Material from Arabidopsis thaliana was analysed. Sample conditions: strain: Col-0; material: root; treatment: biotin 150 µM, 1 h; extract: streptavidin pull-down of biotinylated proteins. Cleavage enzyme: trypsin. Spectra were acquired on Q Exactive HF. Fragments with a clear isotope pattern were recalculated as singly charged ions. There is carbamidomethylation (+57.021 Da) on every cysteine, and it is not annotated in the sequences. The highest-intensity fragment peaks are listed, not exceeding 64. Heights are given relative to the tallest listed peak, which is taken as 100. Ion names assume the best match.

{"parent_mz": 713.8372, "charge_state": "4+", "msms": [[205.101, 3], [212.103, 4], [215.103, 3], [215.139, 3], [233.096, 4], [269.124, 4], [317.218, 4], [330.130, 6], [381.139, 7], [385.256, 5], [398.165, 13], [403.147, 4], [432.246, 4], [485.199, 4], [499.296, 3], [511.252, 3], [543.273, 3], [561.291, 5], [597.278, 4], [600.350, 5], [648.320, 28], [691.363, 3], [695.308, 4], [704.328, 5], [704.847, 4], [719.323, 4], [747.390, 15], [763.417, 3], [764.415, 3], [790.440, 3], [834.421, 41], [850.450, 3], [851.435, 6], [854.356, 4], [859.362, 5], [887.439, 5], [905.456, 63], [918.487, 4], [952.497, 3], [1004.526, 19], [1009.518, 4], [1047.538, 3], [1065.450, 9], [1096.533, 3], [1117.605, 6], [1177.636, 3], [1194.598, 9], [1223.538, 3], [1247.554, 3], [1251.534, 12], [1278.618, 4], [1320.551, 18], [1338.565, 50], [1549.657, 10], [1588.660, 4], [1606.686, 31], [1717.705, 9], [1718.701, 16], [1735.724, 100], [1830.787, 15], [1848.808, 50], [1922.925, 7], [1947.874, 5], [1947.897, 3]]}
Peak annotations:
int. PN: 212.103
b5-H2O++: 233.096
int. PNG: 269.124
y3: 317.218
int. PNGE: 398.165
int. SEDA: 403.147
y4: 432.246
int. PNGEL: 511.252
y5-H2O: 543.273
y5: 561.291
y6: 648.320
b7: 719.323
y7: 747.390
y8: 834.421
b16-H2O++: 859.362
y9-H2O: 887.439
y9: 905.456
y10: 1004.526
b10: 1065.450
y11: 1117.605
a11: 1223.538
b11: 1251.534
b12-H2O: 1320.551
b12: 1338.565
b14: 1549.657
b15-H2O: 1588.660
b15: 1606.686
b16-H2O: 1717.705
b16-NH3: 1718.701
b16: 1735.724
b17-H2O: 1830.787
b17: 1848.808
b18: 1947.874
y18: 1947.897
Proposed peptide: GHSSNVHSVCWSPNGELVASVSEDAVK (near certain, 99%)
Molecular formula: C120H186N36O43S
Error: +0.1 ppm
Matched intensity: 82%
Cleavages seen: 16 of 26
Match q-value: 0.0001